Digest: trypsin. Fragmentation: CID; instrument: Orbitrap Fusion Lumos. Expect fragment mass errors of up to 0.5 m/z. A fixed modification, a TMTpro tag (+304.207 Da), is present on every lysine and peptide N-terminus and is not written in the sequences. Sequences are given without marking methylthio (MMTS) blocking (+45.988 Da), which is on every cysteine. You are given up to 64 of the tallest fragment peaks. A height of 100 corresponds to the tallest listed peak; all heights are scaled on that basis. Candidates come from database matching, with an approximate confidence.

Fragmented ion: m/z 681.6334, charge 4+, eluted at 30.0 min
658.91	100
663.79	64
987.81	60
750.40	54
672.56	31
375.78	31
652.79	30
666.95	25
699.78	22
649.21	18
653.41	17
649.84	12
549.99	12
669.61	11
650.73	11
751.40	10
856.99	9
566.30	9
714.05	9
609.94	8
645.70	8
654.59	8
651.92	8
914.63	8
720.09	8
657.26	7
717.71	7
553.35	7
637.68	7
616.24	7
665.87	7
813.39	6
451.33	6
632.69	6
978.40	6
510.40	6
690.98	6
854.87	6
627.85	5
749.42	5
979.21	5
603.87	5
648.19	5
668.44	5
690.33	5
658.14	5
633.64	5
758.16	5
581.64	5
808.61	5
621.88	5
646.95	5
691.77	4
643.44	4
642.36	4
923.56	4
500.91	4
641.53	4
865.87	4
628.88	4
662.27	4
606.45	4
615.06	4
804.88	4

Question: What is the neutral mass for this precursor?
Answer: 2722.504 Da, obtained as 4 × (m/z − 1.00728).

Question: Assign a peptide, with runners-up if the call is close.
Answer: HSHKPHPVETSQPSDK
Estimated confidence: 0.99

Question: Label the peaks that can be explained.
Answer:
* 375.78 = y4^2+
* 451.33 = y1
* 549.99 = b4^2+
* 566.30 = y2
* 653.41 = y3
* 654.59 = y3 isotope
* 658.91 = b12^3+
* 666.95 = b6^2+
* 750.40 = y4
* 751.40 = y4 isotope
* 987.81 = b12^2+

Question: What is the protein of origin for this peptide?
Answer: Centromere protein C (CENPC, Q03188), residues 363 to 378.

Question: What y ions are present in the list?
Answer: y1, y2, y3 and y4.